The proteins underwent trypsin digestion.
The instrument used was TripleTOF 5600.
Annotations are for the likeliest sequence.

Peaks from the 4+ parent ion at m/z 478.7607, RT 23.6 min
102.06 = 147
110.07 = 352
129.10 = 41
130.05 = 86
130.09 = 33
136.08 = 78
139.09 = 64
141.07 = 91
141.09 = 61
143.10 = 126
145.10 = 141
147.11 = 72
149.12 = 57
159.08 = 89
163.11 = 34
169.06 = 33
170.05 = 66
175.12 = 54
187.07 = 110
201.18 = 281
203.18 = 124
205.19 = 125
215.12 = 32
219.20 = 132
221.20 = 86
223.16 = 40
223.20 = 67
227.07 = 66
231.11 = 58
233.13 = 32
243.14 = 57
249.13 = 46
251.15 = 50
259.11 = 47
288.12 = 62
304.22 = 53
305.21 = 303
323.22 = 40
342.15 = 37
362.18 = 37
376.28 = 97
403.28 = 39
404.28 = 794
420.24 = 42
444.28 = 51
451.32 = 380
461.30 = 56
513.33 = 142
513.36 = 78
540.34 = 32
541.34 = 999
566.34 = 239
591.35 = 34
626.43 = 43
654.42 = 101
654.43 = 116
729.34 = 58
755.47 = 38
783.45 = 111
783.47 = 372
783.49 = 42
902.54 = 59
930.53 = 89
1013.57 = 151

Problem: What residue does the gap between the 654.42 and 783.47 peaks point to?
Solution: The gap amounts to 129.05; the matching residue is glutamate (E) at residue mass 129.04.

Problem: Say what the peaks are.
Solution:
102.06: imm. E
110.07: imm. H
159.08: internal-EG-CO
169.06: internal-EG-H2O
187.07: internal-EG
223.16: internal-HI-CO
231.11: internal-FT-H2O
249.13: internal-FT
251.15: internal-HI
288.12: internal-TEG
305.21: intact tag
376.28: a1
404.28: b1
451.32: y1
541.34: b2
566.34: y2
626.43: a3
654.42: b3
755.47: a4
783.47: b4
902.54: a5
930.53: b5
1013.57: b6-H2O

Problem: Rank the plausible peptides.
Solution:
  [+304.2054]-VHIEFTEGEDK[+304.2054], 99%

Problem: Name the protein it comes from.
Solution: Vigilin (HDLBP, A0ABI7XHM9), residues 397 to 407.

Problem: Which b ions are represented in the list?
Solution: b1, b2, b3, b4 and b5.

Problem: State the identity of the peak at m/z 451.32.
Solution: At m/z 451.32: y1, corresponding to the last residue (K), charge 1+.